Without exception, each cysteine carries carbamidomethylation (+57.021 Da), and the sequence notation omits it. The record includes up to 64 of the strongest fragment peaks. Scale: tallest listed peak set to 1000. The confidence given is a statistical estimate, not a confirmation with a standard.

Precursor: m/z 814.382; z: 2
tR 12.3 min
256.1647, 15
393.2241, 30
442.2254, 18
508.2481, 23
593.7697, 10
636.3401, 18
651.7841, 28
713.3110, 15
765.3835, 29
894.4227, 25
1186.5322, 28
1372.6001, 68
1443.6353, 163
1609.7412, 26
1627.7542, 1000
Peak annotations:
* 393.22 = y3
* 508.25 = y4
* 636.34 = y5
* 765.38 = y6
* 894.42 = y7
* 1186.53 = y9
* 593.77 = y9++
* 1372.60 = y11
* 1443.64 = y12
* 256.16 = b3
* 442.23 = b5
* 713.31 = y12-H2O++
* 1627.75 = p
Match: AIAADYEEEKDFAR
Assignment confidence: 0.99
Modified residues: none
Bond coverage: 8 of 13
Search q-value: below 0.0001
Protein: 4-alpha-glucanotransferase (Amuc_1621, B2ULZ7)
Residues: 187-200
Neutral mass: 1626.749 Da
Order not shown by the fragments: A1-I2, A4-D5, Y6-E7, F12-R14

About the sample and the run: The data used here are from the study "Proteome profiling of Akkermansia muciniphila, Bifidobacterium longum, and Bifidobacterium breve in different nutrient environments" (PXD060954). The sample was taken from Akkermansia muciniphila ATCC BAA-835. The sample: strain: ATCC BAA-835; treatment: monoculture; medium: BHI base medium; material: cell pellet; time: 24 h. The digest was prepared with trypsin. Instrument: timsTOF Pro.